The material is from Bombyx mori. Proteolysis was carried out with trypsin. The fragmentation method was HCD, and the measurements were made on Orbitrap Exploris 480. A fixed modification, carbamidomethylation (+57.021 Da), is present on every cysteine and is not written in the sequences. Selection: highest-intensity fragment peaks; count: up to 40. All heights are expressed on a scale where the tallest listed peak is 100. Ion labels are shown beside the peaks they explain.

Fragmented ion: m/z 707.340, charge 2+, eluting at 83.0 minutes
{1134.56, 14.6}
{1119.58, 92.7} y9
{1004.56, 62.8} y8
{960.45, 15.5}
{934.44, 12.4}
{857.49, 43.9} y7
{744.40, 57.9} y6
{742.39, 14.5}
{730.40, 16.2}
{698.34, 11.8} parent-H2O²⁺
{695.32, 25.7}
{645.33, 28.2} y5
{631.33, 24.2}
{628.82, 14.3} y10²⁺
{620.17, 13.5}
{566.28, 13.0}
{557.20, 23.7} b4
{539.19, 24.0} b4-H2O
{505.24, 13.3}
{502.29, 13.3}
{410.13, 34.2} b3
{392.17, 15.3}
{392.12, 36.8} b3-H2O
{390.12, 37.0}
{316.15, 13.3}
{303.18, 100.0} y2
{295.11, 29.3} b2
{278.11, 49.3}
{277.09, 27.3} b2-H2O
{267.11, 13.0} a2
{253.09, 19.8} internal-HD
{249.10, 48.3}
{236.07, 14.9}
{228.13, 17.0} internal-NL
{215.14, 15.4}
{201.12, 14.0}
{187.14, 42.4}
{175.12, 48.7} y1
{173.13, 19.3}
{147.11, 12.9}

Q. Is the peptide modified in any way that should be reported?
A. Yes, record acetylation on the N-terminus.

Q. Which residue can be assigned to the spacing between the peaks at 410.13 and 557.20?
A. The two peaks differ by 147.07; this matches phenylalanine (F), residue mass 147.07.

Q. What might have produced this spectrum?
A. [+42.0106]-DHDFIVNLDQR, probability 85%